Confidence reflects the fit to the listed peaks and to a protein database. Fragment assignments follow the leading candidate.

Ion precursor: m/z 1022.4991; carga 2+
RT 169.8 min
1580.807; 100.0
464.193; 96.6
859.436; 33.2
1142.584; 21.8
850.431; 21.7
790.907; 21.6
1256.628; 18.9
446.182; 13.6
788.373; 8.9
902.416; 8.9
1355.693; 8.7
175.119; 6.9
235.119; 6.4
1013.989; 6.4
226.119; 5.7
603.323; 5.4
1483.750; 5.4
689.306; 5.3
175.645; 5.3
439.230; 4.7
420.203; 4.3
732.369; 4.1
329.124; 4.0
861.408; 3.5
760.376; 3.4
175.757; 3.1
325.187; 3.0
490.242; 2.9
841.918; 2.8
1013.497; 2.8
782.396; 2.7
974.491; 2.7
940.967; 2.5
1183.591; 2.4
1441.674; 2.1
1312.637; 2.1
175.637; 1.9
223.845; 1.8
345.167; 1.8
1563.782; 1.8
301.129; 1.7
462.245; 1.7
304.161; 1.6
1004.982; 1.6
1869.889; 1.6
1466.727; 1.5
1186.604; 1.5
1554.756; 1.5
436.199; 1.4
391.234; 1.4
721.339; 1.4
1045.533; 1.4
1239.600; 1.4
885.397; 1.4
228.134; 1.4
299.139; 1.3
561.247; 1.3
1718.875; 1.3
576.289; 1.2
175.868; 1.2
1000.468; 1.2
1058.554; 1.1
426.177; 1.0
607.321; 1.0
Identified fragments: 175.119 y1+ | 304.161 y2+ | 490.242 y3+ | 603.323 y4+ | 732.369 y5+ | 861.408 y6+ | 974.491 y7+ | 1045.533 y8+ | 1142.584 y9+ | 1256.628 y10+ | 1355.693 y11+ | 1483.750 y12+ | 1580.807 y13+ | 790.907 y13++ | 859.436 y14++ | 940.967 y15++ | 464.193 b3+ | 561.247 b4+ | 689.306 b5+ | 788.373 b6+ | 902.416 b7+ | 1183.591 b10+ | 1312.637 b11+ | 1441.674 b12+ | 721.339 b12++ | 1554.756 b13+ | 1869.889 b15+ | 1239.600 y10-NH3+ | 1466.727 y12-NH3+ | 1563.782 y13-NH3+ | 782.396 y13-NH3++ | 850.431 y14-H2O++ | 446.182 b3-H2O+ | 885.397 b7-NH3+ | 299.139 a2+ | 436.199 a3+ | 760.376 a6+ | 1013.497 parent-H2O++ | 1013.989 parent-NH3++ | 226.119 int(PQ) | 228.134 int(QV) | 235.119 int(HP) | 301.129 int(YH) | 325.187 int(PQV) | 439.230 int(PQVN) | 462.245 int(HPQV) | 607.321 int(PQVNPA)
Assignment: YYHPQVNPALEELWER
ID confidence: very strong
PTMs: none
Elemental formula: C95H134N24O27
Mass error: -0.7 ppm
Share of listed intensity explained: 93%
Organism: Drosophila melanogaster
Residues whose order the peaks leave open: none

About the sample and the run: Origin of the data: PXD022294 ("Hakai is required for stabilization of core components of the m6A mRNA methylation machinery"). Origin (species): Drosophila melanogaster. Conditions of this sample: strain: S2R+; material: cells; genotype: control knockdown (lacZ dsRNA). Proteins were digested with trypsin. MS instrument: Q Exactive Plus | fragmentation: HCD.